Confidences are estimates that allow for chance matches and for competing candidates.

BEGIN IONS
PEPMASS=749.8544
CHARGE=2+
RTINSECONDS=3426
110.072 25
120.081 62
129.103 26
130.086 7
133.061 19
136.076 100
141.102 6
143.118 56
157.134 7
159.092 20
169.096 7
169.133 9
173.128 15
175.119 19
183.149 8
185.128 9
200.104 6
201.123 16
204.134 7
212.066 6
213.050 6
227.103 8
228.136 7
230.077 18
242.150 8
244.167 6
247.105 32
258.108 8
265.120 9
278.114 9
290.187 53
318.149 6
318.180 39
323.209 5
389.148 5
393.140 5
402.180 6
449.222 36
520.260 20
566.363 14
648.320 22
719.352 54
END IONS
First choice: [+57.0215]-LFMAQALQEYNN
Reliability: likely
Interpreted peaks: 136.076: imm. Y, 120.081: imm. F, 143.118: a(1), 719.352: b(6), 290.187: a(2), 318.180: b(2), 449.222: b(3), 247.105: y(2), 648.320: b(5), 520.260: b(4), 133.061: y(1), 230.077: y(2)-NH3, 185.128: internal AL, 278.114: internal YN, 242.150: internal LQ, 258.108: internal QE, 157.134: internal AL-CO, 200.104: internal AQ, 402.180: internal MAQA, 393.140: y(3)-NH3

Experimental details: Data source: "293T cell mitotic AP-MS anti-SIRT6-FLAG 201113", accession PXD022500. Species sampled: Homo sapiens. For digestion, trypsin was used. Acquisition: HCD on Q Exactive HF.